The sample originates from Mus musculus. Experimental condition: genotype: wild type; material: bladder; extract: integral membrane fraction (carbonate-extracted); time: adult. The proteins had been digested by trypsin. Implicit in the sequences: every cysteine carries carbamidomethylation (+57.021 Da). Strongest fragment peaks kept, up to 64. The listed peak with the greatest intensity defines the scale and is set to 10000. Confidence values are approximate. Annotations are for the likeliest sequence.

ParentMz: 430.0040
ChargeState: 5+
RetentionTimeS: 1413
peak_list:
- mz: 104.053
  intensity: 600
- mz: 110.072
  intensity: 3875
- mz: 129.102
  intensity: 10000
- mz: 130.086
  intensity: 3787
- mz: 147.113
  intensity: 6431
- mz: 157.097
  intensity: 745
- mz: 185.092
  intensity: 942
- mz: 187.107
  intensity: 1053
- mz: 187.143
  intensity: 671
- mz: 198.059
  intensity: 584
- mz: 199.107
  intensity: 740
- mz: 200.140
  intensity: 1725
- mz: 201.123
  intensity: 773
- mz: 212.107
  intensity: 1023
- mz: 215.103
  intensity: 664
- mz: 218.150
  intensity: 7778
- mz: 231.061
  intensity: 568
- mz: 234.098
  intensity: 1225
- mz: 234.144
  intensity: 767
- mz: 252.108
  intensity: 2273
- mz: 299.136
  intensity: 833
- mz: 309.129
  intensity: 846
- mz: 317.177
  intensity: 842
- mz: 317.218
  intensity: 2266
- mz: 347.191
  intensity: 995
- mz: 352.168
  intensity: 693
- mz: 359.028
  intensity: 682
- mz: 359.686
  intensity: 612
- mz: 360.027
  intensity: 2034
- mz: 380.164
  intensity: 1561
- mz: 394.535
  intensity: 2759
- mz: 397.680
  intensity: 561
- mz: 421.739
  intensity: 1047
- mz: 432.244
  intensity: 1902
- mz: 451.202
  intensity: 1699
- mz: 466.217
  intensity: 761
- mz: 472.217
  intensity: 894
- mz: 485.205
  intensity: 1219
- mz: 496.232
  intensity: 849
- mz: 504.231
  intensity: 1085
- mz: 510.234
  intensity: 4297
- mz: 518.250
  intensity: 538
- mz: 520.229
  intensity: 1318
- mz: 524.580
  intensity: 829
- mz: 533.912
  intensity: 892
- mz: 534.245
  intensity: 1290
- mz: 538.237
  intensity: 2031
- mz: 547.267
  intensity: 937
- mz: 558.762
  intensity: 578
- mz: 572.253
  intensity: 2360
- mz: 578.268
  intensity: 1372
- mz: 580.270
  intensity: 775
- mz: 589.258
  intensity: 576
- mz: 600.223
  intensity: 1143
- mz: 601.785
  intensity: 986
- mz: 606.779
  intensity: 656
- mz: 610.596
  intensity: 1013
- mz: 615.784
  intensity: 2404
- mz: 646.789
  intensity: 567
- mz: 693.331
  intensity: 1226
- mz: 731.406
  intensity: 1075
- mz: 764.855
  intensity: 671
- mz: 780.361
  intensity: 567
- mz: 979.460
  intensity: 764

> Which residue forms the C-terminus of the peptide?
K (lysine).

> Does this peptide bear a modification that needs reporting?
No modification to report.

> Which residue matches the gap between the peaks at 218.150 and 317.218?
It works out to 99.068, which fits valine (V) (residue mass 99.068).

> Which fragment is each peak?
147.113,y1 +K
218.150,y2 +A
317.218,y3 +V
432.244,y4 +D
547.267,y5 +D
252.108,b3 +GGH
309.129,b4 +G
380.164,b5 +A
451.202,b6 +A
538.237,b7 +S
615.784,b14++
472.217,b16+++ +PS
764.855,b18++ +GG
510.234,b18+++
533.912,b19+++ +A
572.253,b20+++ +D
610.596,b21+++ +D
129.102,y1-H2O
130.086,y1-NH3
200.140,y2-H2O
201.123,y2-NH3
518.250,y11-H2O++
234.098,b3-H2O
520.229,b7-H2O
606.779,b14-H2O++
157.097,int SP-CO
185.092,int SP
187.107,int DV-CO
215.103,int DV
231.061,int DD
299.136,int PSGG
110.072,Imm-H
534.245,b19+++ isotope

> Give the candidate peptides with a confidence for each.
{"GGHGAASPSDKGAHPSGGADDVAK": "99%"}

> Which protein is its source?
Cytoskeleton-associated protein 4 (Ckap4, Q8BMK4), residues 11 to 34.

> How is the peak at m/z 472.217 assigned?
Ion b16+++ is the peak at m/z 472.217: the first 16 residues (GGHGAASPSDKGAHPS), charge 3+.

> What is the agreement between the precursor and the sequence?
The computed m/z is 430.0040; the error is therefore 0.0 ppm.